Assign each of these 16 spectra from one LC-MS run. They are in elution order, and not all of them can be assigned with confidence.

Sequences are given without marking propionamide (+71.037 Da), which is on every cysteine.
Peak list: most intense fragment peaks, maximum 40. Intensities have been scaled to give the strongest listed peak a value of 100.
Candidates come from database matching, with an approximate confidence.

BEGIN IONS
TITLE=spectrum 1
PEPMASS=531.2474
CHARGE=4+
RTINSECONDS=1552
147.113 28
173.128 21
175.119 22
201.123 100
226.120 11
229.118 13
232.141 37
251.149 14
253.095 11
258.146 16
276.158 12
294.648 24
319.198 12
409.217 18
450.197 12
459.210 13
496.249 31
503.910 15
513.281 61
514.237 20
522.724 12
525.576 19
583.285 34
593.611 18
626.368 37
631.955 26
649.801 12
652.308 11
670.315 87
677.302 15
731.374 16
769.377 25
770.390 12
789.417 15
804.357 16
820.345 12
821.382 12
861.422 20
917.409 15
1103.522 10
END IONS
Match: DLN(deam)HKENEEDKVSSSSFR
Confidence in the match: 0.70
Lower-ranked matches: DLNHKEN(deam)EEDKVSSSSFR, probability 0.20
The fragments leave the site open.
Species: Bos taurus
Peaks accounted for (best match): 175.119 [y1], 409.217 [y3], 496.249 [y4], 583.285 [y5], 670.315 [y6], 769.377 [y7], 821.382 [y14++], 593.611 [y15+++], 631.955 [y16+++], 229.118 [b2], 677.302 [b11++], 652.308 [y6-H2O], 201.123 [a2], 253.095 [int. N(deam)H], 258.146 [int. KE]

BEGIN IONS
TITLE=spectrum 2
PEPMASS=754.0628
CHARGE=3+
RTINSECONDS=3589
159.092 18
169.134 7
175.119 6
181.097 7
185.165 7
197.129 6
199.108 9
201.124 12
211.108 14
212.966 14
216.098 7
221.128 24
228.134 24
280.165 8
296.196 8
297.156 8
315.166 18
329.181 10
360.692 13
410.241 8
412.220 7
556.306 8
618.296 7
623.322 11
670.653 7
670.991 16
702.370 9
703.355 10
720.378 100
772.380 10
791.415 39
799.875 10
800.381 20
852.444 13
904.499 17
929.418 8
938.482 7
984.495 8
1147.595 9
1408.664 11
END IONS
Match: VQSLQPVVSCGWLAPPANGHK isolated at M+1
Confidence in the match: 0.90
Share of listed intensity explained: 67%
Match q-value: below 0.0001
Species: Bos taurus
Peaks accounted for: 623.322 [y6], 720.378 [y7], 360.692 [y7++], 791.415 [y8], 904.499 [y9], 1147.595 [y11], 1408.664 [y13], 852.444 [y16++], 228.134 [b2], 315.166 [b3], 556.306 [b5], 703.355 [y7-NH3], 211.108 [b2-NH3], 297.156 [b3-H2O], 410.241 [b4-H2O], 169.134 [int. PV-CO], 197.129 [int. PV], 201.124 [int. SL], 216.098 [int. QS], 296.196 [int. PVV], 329.181 [int. QSL], 159.092 [immonium W]

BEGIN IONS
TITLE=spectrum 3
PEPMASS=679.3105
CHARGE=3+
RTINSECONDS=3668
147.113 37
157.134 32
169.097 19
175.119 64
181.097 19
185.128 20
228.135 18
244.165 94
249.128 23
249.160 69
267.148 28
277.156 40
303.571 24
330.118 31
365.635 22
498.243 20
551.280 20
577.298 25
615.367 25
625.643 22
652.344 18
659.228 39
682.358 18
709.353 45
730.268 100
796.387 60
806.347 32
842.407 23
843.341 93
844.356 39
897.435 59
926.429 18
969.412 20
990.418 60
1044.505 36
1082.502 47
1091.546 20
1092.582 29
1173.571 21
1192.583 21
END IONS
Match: HNEM(ox)MAIFFTSGTSGYPK isolated at M+2
Confidence in the match: 0.50
Lower-ranked matches: HNEMM(ox)AIFFTSGTSGYPK isolated at M+2, probability 0.45
The fragments leave the site open.
Species: Bos taurus
Peaks accounted for (best match): 147.113 [y1], 244.165 [y2], 551.280 [y5], 709.353 [y7], 796.387 [y8], 897.435 [y9], 1044.505 [y10], 659.228 [b5], 330.118 [b5++], 730.268 [b6], 365.635 [b6++], 843.341 [b7], 990.418 [b8], 1173.571 [y11-H2O], 157.134 [int. AI-CO], 185.128 [int. AI]

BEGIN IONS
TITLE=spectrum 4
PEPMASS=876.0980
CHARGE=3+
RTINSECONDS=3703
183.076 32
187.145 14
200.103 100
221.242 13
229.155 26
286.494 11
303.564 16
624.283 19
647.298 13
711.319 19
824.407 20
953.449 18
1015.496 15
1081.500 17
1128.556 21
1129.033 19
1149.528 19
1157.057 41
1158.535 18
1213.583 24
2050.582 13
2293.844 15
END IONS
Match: AQLGPLQQHLQDSQQEISSMQMK isolated at M+1
Confidence in the match: 0.90
Share of listed intensity explained: 62%
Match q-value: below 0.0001
Species: Bos taurus
Peaks accounted for: 624.283 [y5], 711.319 [y6], 824.407 [y7], 953.449 [y8], 1081.500 [y9], 1128.556 [y19++], 1157.057 [y20++], 1213.583 [y21++], 200.103 [b2], 183.076 [b2-NH3]

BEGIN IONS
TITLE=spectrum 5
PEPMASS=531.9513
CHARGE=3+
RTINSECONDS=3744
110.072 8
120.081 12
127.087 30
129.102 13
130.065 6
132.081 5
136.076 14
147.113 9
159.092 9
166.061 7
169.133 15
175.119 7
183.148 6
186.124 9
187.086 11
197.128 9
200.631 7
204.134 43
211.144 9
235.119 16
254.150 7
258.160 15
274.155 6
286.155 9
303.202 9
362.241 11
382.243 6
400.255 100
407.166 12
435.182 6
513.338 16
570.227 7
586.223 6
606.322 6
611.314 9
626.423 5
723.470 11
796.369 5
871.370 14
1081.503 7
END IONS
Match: no reliable match

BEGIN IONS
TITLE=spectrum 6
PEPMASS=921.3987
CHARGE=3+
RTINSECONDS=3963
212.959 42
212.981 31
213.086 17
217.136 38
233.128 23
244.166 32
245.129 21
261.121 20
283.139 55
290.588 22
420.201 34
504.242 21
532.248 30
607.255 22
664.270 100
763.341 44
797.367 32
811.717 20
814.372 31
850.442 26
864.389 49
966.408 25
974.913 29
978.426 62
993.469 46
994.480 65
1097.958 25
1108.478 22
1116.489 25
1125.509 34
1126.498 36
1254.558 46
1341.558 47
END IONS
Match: HQSCHSSCKTCHGSATLCTSCPK isolated at M+1
Confidence in the match: 0.35
Peaks accounted for: 244.166 [y2], 994.480 [y8], 664.270 [b5]

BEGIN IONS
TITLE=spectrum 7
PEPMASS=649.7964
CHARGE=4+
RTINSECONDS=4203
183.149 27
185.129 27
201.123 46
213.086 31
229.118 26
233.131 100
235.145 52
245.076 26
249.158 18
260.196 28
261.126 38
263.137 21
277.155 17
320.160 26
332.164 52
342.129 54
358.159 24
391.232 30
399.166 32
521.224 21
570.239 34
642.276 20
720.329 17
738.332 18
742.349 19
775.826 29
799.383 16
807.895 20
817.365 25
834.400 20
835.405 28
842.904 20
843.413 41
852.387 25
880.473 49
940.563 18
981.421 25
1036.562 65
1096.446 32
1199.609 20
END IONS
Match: LDEYLNSPLPDEIDENSM(ox)EDIK isolated at M+1
Confidence in the match: 0.90
Share of listed intensity explained: 31%
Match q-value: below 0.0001
Species: Bos taurus
Peaks accounted for: 260.196 [y2], 738.332 [y6], 981.421 [y8], 1096.446 [y9], 775.826 [y13++], 229.118 [b2], 358.159 [b3], 521.224 [b4], 720.329 [y6-H2O], 817.365 [b7-H2O], 201.123 [a2], 342.129 [int. PDE], 570.239 [int. PDEID]

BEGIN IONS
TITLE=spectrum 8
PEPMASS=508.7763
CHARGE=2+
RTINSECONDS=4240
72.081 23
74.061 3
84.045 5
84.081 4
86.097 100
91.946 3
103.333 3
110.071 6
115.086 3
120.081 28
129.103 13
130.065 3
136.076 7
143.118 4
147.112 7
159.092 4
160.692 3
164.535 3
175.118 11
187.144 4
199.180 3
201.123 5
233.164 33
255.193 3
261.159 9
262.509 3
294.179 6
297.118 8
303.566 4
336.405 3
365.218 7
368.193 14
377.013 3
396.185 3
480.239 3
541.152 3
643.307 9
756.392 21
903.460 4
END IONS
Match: IFIYDAFK
Confidence in the match: 0.99
Mass error: +0.2 ppm
Share of listed intensity explained: 67%
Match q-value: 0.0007
Species: Bos taurus
Peaks accounted for: 147.112 [y1], 294.179 [y2], 365.218 [y3], 480.239 [y4], 643.307 [y5], 756.392 [y6], 903.460 [y7], 261.159 [b2], 129.103 [y1-H2O], 233.164 [a2], 84.081 [immonium K-NH3], 86.097 [immonium L/I], 120.081 [immonium F], 136.076 [immonium Y]

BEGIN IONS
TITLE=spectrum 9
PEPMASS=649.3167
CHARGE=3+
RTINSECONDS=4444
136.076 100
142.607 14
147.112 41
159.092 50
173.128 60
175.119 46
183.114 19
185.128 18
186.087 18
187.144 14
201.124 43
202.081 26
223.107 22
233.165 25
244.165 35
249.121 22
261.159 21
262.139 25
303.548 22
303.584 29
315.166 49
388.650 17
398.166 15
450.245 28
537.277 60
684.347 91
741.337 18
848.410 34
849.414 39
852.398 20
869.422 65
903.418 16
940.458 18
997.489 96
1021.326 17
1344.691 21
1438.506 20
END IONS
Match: NSLFTGDTLGAGQFSFQR
Confidence in the match: 0.99
Mass error: -2.4 ppm
Share of listed intensity explained: 41%
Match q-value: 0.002
Species: Bos taurus
Peaks accounted for: 175.119 [y1], 450.245 [y3], 537.277 [y4], 684.347 [y5], 869.422 [y7], 940.458 [y8], 997.489 [y9], 202.081 [b2], 315.166 [b3], 852.398 [y7-NH3], 186.087 [int. GAG]

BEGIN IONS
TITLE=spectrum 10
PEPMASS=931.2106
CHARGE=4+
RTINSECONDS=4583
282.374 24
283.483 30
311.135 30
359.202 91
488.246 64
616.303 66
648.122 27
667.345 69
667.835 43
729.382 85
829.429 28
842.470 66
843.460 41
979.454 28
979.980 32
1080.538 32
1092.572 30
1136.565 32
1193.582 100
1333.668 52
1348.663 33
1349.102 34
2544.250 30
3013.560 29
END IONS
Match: KREDAITQQNTMQNEAVSLLDPGSSYLLQEPSR isolated at M+3
Confidence in the match: 0.50
Lower-ranked matches: KREDAITQQNTMQN(deam)EAVSLLDPGSSYLLQEPSR isolated at M+2, probability 0.15; KREDAITQQN(deam)TMQNEAVSLLDPGSSYLLQEPSR isolated at M+2, probability 0.15
Deamidation and a 13C precursor both add about 1 Da.
Peaks accounted for (best match): 359.202 [y3], 488.246 [y4], 616.303 [y5], 729.382 [y6], 842.470 [y7], 1092.572 [y9], 1333.668 [y12], 667.345 [y12++], 1193.582 [b21++], 829.429 [y15-NH3++]

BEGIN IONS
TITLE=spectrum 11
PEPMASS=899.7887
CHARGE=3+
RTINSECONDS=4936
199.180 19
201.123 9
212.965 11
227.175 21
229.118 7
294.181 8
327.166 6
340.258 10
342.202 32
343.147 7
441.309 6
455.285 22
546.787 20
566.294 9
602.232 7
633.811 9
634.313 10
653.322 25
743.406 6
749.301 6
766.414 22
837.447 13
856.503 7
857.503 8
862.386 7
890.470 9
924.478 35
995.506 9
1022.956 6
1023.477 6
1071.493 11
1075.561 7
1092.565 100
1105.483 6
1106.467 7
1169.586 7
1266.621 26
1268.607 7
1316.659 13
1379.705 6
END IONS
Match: IDILINCAAGNFLCPASALSSNAFK isolated at M+2
Confidence in the match: 0.90
Share of listed intensity explained: 78%
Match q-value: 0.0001
Species: Bos taurus
Peaks accounted for: 294.181 [y2], 566.294 [y5], 653.322 [y6], 327.166 [y6++], 766.414 [y7], 837.447 [y8], 924.478 [y9], 995.506 [y10], 1092.565 [y11], 546.787 [y11++], 1266.621 [y12], 633.811 [y12++], 1379.705 [y13], 229.118 [b2], 342.202 [b3], 455.285 [b4], 1169.586 [b11], 1316.659 [b12], 201.123 [a2], 199.180 [int. IL-CO], 227.175 [int. IL], 340.258 [int. ILI], 634.313 [y12++ isotope]

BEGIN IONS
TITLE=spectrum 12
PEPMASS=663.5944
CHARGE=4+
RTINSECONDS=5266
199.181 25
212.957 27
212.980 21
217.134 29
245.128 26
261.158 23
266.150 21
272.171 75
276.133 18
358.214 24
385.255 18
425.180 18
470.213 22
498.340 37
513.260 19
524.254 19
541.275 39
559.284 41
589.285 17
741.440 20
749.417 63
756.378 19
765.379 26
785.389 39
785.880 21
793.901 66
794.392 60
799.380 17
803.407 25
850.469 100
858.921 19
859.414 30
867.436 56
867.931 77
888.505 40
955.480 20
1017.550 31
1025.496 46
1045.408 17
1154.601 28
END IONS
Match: QFPSVPFLFGFNNHEFGWLIPR isolated at M+2
Confidence in the match: 0.98
Share of listed intensity explained: 58%
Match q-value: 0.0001
Species: Bos taurus
Peaks accounted for: 272.171 [y2], 385.255 [y3], 498.340 [y4], 741.440 [y6], 888.505 [y7], 1017.550 [y8], 1154.601 [y9], 765.379 [y12++], 793.901 [y13++], 867.436 [y14++], 276.133 [b2], 559.284 [b5], 803.407 [b7], 756.378 [y12-H2O++], 858.921 [y14-NH3++], 541.275 [b5-H2O], 785.389 [b7-H2O], 217.134 [int. FP-CO], 245.128 [int. FP], 261.158 [int. FL], 358.214 [int. PFL], 867.931 [y14++ isotope]

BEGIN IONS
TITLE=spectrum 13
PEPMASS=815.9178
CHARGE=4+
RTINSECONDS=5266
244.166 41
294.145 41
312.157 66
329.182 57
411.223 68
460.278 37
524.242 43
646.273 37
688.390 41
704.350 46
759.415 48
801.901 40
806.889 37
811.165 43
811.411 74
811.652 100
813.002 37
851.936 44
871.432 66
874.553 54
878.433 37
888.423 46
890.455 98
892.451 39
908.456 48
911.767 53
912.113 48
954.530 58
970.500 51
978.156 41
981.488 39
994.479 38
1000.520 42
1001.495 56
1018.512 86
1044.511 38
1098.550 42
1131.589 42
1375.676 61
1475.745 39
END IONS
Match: QSIVVAASSRPEMDKWVEDIQMAIDLAEK isolated at M+1
Confidence in the match: 0.85
Share of listed intensity explained: 45%
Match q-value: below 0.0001
Species: Bos taurus
Peaks accounted for: 460.278 [y4], 688.390 [y6], 759.415 [y7], 890.455 [y8], 1018.512 [y9], 1131.589 [y10], 1375.676 [y12], 911.767 [y24+++], 1044.511 [y28+++], 329.182 [b3], 1000.520 [y9-H2O], 1001.495 [y9-NH3], 312.157 [b3-NH3], 411.223 [b4-NH3], 811.165 [parent-H2O++++], 811.411 [parent-NH3++++]

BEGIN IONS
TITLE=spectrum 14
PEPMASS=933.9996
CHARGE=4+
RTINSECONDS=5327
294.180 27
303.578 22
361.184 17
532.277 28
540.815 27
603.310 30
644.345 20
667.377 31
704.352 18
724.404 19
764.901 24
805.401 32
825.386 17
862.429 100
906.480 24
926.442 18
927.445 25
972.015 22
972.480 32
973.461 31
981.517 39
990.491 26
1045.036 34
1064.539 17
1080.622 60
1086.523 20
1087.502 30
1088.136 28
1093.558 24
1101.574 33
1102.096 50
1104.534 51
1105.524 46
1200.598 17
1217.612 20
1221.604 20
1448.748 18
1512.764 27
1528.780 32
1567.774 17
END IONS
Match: KLHLVNFVEPVGLNYSMFIPTLLNQGTTAQQEK isolated at M+3
Confidence in the match: 0.55
Lower-ranked matches: KLHLVNFVEPVGLN(deam)YSMFIPTLLNQGTTAQQEK isolated at M+2, probability 0.35
Deamidation and a 13C precursor both add about 1 Da.
Species: Bos taurus
Peaks accounted for (best match): 532.277 [y4], 603.310 [y5], 704.352 [y6], 805.401 [y7], 862.429 [y8], 990.491 [y9], 1104.534 [y10], 1217.612 [y11], 1528.780 [y14], 764.901 [y14++], 1080.622 [b9], 540.815 [b9++], 667.377 [b12++], 1045.036 [b18++], 1101.574 [b19++], 972.480 [y9-H2O], 973.461 [y9-NH3], 1086.523 [y10-H2O], 1087.502 [y10-NH3], 1200.598 [y11-NH3], 361.184 [int. VNF], 644.345 [int. PVGLNY]

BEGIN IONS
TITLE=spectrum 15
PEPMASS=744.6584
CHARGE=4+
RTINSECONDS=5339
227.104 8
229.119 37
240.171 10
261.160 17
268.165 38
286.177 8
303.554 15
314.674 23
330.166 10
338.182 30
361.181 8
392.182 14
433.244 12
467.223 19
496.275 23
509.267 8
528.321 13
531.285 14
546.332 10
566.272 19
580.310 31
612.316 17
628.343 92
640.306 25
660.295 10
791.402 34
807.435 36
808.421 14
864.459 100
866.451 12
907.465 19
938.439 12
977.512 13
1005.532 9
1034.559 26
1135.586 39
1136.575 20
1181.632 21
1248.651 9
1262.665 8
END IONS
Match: ATLFLPPGSGPFPGIIDIFGIGGGLLEYR isolated at M+1
Confidence in the match: 0.90
Share of listed intensity explained: 48%
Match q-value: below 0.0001
Peaks accounted for: 338.182 [y2], 467.223 [y3], 580.310 [y4], 807.435 [y7], 864.459 [y8], 1034.559 [y10], 1181.632 [y11], 286.177 [b3], 433.244 [b4], 546.332 [b5], 509.267 [y10-NH3++], 268.165 [b3-H2O], 528.321 [b5-H2O], 229.119 [int. ID], 261.160 [int. LF], 496.275 [int. PGIID]

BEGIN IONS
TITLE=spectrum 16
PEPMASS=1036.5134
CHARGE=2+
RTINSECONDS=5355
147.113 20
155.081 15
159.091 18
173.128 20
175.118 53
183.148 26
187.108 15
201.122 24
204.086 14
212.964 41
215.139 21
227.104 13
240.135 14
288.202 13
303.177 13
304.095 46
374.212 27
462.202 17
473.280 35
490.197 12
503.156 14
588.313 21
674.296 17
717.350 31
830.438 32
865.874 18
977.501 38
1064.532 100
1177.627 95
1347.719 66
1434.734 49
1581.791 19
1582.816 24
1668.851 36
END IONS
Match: GMDVSFSGILSFIEDVAQR isolated at M+1
Confidence in the match: 0.99
Share of listed intensity explained: 67%
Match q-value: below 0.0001
Species: Bos taurus
Peaks accounted for: 175.118 [y1], 303.177 [y2], 374.212 [y3], 473.280 [y4], 588.313 [y5], 717.350 [y6], 830.438 [y7], 977.501 [y8], 1064.532 [y9], 1177.627 [y10], 1347.719 [y12], 1668.851 [y15], 304.095 [b3], 490.197 [b5], 462.202 [a5], 173.128 [int. LS-CO], 187.108 [int. VS], 201.122 [int. LS]

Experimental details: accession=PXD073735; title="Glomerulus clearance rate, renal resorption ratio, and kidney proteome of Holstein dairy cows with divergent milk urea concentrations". This sample is of Bos taurus origin. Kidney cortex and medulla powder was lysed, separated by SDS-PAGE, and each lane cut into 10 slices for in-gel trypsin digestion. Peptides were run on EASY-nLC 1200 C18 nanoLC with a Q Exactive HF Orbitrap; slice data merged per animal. Experimental condition: strain: German Holstein; material: kidney cortex and medulla; medium: total mixed ration, 15% crude protein. Cleaved with trypsin. Mass spectrometer used: Q Exactive HF.